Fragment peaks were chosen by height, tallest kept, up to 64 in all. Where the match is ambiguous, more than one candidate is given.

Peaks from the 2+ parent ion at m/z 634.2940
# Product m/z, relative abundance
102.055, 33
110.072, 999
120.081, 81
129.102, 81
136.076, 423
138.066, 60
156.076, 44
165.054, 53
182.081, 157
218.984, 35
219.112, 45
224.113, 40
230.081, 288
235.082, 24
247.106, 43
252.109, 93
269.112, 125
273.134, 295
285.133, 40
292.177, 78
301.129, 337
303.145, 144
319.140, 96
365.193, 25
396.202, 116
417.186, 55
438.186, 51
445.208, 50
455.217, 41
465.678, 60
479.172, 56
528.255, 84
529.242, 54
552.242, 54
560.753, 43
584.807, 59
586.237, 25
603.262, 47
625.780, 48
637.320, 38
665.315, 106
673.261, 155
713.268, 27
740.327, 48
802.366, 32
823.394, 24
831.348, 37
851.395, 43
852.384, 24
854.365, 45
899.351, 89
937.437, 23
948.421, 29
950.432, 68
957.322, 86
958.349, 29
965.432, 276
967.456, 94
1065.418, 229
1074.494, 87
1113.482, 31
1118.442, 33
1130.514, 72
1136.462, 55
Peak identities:
imm H 110.072
imm Y 136.076
b2 301.129
a2 273.134
b7 965.432
y2 303.145
b3-H2O 396.202
b5 665.315
y7 967.456
NH internal 252.109
b4 528.255
imm F 120.081
y8 1130.514
y7-NH3 950.432
y3 417.186
NHW internal 438.186
precursor-NH3(2+) 625.780
y5 740.327
y4 603.262
y6 854.365
b6 851.395
NH-CO internal 224.113
y2-H2O 285.133
a5 637.320
y8-NH3 1113.482
b7-NH3 948.421
LNH internal 365.193
y4-NH3 586.237
a6 823.394
a7 937.437
Candidate: HYLNHWNHF [0.99]
Modified residues: none; Formula: C61H74N18O13; Precursor error: +4.1 ppm; Explained intensity: 61%; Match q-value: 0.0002; Protein match: Ketosamine-3-kinase (FN3KRP, Q9HA64); Residues: 284-292; Organism: Homo sapiens

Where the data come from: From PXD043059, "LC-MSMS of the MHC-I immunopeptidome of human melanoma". Organism(s): Homo sapiens. Experimental condition: extract: MHC class I immunoprecipitated peptides. Protease treatment was omitted before the peptides were measured. Which instrument? orbitrap.